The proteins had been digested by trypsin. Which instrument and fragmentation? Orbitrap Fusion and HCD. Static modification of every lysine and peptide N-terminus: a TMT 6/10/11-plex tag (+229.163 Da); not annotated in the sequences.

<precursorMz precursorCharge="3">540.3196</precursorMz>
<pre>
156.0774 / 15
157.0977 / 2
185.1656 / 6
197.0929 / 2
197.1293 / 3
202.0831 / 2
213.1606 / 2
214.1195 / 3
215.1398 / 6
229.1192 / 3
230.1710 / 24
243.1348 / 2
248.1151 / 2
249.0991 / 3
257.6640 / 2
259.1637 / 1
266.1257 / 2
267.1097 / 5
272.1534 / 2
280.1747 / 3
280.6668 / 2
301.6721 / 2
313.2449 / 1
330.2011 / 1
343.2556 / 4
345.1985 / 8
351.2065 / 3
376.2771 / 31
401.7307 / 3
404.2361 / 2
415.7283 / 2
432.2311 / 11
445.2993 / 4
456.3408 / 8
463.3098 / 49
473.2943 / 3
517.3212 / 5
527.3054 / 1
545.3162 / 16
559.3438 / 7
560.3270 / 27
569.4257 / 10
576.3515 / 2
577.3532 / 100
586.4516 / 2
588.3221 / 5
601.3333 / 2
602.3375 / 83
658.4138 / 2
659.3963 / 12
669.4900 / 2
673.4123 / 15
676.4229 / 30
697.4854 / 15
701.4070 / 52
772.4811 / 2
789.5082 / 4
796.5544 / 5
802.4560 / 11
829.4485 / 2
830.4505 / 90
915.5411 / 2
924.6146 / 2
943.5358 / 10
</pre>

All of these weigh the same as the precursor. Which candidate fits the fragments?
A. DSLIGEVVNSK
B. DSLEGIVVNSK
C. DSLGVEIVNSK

DSLGVEIVNSK (C). The b and y ion matches total 8 for A, 9 for B and 12 for C.

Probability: 0.99
Ion assignments:
376.28	y1
463.31	y2
577.35	y3
676.42	y4
789.51	y5
345.20	b1
432.23	b2
545.32	b3
602.34	b4
701.41	b5
830.45	b6
943.54	b7
445.30	y2-H2O
559.34	y3-H2O
560.33	y3-NH3
280.17	y3-H2O²⁺
280.67	y3-NH3²⁺
658.41	y4-H2O
659.40	y4-NH3
330.20	y4-NH3²⁺
772.48	y5-NH3
527.31	b3-H2O
404.24	a2
517.32	a3
673.41	a5
802.46	a6
915.54	a7
157.10	int. GV
185.17	int. IV-CO
202.08	int. NS
213.16	int. IV
214.12	int. VN
215.14	int. EI-CO
229.12	int. VE
243.13	int. EI
230.17	cleaved tag